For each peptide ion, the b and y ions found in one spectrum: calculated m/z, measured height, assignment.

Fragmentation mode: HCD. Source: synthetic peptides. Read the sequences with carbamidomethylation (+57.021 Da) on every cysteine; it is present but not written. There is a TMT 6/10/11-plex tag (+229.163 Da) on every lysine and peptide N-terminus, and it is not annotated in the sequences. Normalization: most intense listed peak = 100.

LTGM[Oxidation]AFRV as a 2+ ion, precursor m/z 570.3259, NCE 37
```
343.25 / 100 b1
444.30 / 33 b2
492.29 / 67 y4
501.32 / 33 b3
511.79 / 33 b7^2+
648.36 / 33 b4
719.40 / 67 b5
```

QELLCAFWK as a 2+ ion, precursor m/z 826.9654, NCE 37
```
358.23 / 50 b1
376.28 / 74 y1
487.27 / 100 b2
562.36 / 64 y2
600.36 / 86 b3
709.42 / 44 y3
713.44 / 58 b4
780.46 / 32 y4
873.47 / 48 b5
940.49 / 55 y5
944.51 / 52 b6
1053.58 / 32 y6
1091.58 / 46 b7
1166.66 / 20 y7
1277.66 / 14 b8
1295.70 / 26 y8
```

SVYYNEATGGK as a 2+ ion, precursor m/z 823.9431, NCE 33
```
317.20 / 75 b1
376.28 / 25 y1
416.27 / 100 b2
433.30 / 23 y2
490.32 / 58 y3
579.33 / 75 b3
591.37 / 53 y4
662.40 / 53 y5
742.40 / 34 b4
791.45 / 29 y6
856.44 / 21 b5
905.49 / 39 y7
985.48 / 27 b6
1056.52 / 18 b7
1068.55 / 33 y8
1157.57 / 12 b8
1214.59 / 6 b9
1231.62 / 31 y9
1271.61 / 4 b10
1330.68 / 11 y10
```

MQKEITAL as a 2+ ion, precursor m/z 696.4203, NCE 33
```
132.10 / 2 y1
203.14 / 3 y2
304.19 / 2 y3
361.21 / 15 b1
488.29 / 76 b4^2+
489.27 / 7 b2
544.83 / 80 b5^2+
595.35 / 100 b6^2+
630.87 / 77 b7^2+
903.57 / 4 y6
975.57 / 3 b4
1031.63 / 5 y7
1088.65 / 3 b5
```

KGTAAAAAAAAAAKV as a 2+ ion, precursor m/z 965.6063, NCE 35
```
475.34 / 36 y2
546.38 / 34 y3
586.36 / 20 b9^2+
587.43 / 54 b1
617.42 / 38 y4
621.88 / 20 b10^2+
688.46 / 23 y5
759.49 / 22 y6
816.53 / 24 b4
887.57 / 32 b5
907.07 / 100 b14^2+
958.61 / 41 b6
1029.65 / 22 b7
1043.64 / 30 y10
1100.68 / 25 b8
1114.68 / 24 y11
1171.72 / 31 b9
1313.79 / 25 b11
1343.78 / 31 y14
```

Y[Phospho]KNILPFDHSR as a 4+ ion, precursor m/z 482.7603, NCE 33
```
175.12 / 5 y1
200.11 / 4 y3^2+
257.62 / 1 y4^2+
262.15 / 5 y2
379.68 / 25 y6^2+
399.21 / 24 y3
415.73 / 4 b2^2+
472.75 / 82 b3^2+
514.24 / 16 y4
529.30 / 100 b4^2+
585.84 / 40 b5^2+
661.31 / 14 y5
758.36 / 59 y6
765.41 / 3 b8^2+
```

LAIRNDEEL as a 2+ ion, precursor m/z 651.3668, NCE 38
```
132.10 / 7 y1
261.14 / 1 y2
342.24 / 13 b4^2+
343.25 / 21 b1
399.26 / 7 b5^2+
414.29 / 25 b2
456.78 / 100 b6^2+
521.30 / 25 b7^2+
527.38 / 29 b3
585.82 / 27 b8^2+
683.48 / 2 b4
775.36 / 4 y6
888.44 / 3 y7
912.55 / 2 b6
959.48 / 13 y8
```

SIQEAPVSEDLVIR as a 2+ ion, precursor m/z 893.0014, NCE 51
```
175.12 / 66 y1
288.20 / 14 y2
317.20 / 100 b1
387.27 / 6 y3
430.29 / 45 b2
500.36 / 25 y4
558.34 / 48 b3
615.38 / 3 y5
687.39 / 50 b4
758.42 / 22 b5
855.48 / 1 b6
```